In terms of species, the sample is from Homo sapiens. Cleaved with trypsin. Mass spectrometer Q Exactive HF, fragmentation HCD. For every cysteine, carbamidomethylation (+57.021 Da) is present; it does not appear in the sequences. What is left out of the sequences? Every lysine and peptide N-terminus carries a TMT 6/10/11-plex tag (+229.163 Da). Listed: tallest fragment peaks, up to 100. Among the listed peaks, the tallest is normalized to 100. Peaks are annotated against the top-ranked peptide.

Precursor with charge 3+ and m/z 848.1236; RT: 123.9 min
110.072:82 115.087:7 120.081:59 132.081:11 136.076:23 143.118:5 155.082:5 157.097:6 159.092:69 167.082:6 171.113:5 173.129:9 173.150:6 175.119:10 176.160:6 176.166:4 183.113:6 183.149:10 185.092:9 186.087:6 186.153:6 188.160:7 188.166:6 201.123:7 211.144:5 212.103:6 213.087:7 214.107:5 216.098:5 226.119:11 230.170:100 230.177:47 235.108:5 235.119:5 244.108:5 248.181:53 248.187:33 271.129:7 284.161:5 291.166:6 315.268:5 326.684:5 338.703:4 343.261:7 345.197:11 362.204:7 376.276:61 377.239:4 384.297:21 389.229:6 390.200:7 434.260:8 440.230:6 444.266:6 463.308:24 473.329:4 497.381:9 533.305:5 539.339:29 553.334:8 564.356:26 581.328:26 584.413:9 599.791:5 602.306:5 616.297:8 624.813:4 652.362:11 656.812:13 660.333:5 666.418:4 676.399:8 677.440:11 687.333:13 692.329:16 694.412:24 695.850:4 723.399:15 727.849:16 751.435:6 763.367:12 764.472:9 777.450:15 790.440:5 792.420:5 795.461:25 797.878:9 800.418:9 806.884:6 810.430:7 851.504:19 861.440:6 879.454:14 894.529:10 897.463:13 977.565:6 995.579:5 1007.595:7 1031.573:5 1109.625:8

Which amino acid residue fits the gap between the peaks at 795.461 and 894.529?
The gap is 99.068, which matches valine (V), residue mass 99.068.

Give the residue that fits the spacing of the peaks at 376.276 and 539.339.
Delta = 163.063; match: tyrosine (Y) (residue mass 163.063).

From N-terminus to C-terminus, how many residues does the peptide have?
The peptide is 18 residues long.

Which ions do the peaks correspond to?
110.07: Imm-H, 120.08: Imm-F, 136.08: Imm-Y, 230.17: intact tag, 338.70: y3²⁺, 376.28: y1, 377.24: b1, 434.26: b2, 539.34: y2, 553.33: a3, 581.33: b3, 666.42: a4, 676.40: y3, 694.41: b4, 777.45: b5-H2O, 790.44: y4, 795.46: b5, 894.53: b6, 977.57: b7-H2O, 995.58: b7, 1109.63: b8

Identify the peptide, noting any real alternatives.
FGFLTVTNLGVENMNHYK (very high)

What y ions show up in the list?
y1, y2, y3 and y4.

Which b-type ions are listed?
b1, b2, b3, b4, b5, b6, b7 and b8.